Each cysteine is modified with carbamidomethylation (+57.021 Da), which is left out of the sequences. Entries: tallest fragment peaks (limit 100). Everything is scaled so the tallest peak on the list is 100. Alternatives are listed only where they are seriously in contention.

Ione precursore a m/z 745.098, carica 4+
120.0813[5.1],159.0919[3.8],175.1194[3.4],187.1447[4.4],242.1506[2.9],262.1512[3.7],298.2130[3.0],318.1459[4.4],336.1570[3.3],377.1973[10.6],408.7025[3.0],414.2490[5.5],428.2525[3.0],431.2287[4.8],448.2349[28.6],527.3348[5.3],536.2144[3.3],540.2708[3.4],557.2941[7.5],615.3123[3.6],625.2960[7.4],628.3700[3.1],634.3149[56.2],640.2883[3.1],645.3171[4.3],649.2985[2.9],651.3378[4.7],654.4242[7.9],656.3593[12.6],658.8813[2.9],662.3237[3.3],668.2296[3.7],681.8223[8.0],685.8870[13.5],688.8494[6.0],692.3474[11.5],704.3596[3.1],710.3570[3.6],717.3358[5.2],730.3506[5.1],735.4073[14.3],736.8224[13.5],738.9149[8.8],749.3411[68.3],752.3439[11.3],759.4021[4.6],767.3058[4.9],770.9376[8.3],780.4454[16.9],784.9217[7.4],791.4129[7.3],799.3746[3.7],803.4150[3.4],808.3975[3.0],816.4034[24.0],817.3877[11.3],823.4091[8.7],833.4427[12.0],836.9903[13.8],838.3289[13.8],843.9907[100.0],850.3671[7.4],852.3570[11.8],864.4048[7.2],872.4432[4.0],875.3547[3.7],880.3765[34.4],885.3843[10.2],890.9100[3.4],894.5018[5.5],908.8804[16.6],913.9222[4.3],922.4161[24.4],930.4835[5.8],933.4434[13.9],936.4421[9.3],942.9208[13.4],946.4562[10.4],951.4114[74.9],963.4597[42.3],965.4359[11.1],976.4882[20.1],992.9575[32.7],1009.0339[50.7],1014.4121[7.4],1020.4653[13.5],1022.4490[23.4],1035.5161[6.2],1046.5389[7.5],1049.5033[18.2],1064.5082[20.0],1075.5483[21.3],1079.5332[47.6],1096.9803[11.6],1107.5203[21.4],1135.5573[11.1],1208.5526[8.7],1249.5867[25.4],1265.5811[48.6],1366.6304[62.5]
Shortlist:
1. LGKEEVCFLGPDEHTGTGGLMDWAAMR | 99%
Modifications: only the fixed ones
Share of listed intensity explained: 42%
Cleavages seen: 18 of 26
Neutral mass: 2976.363 Da
Ion assignments: 951.4114 = y18++, 749.3411 = y6+, 1366.6304 = y13+, 634.3149 = y5+, 1265.5811 = y12+, 963.4597 = b8+, 880.3765 = y7+, 992.9575 = b19++, 448.2349 = y4+, 816.4034 = b7+, 1107.5203 = y10+, 1049.5033 = b20++, 656.3593 = b6+, 752.3439 = y14++, 377.1973 = y3+, 1208.5526 = y11+, 557.2941 = b5+, 120.0813 = immonium F, 159.0919 = immonium W, 799.3746 = b7-NH3+, 540.2708 = b5-NH3+, 175.1194 = y1+, 628.3700 = a6+, 428.2525 = b4+, 408.7025 = b7++

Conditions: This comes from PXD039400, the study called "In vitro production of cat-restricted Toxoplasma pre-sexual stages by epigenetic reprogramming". Species listed for the study: Homo sapiens and Toxoplasma gondii RH. The peptides come from proteins digested with trypsin. MS used: Q Exactive HF.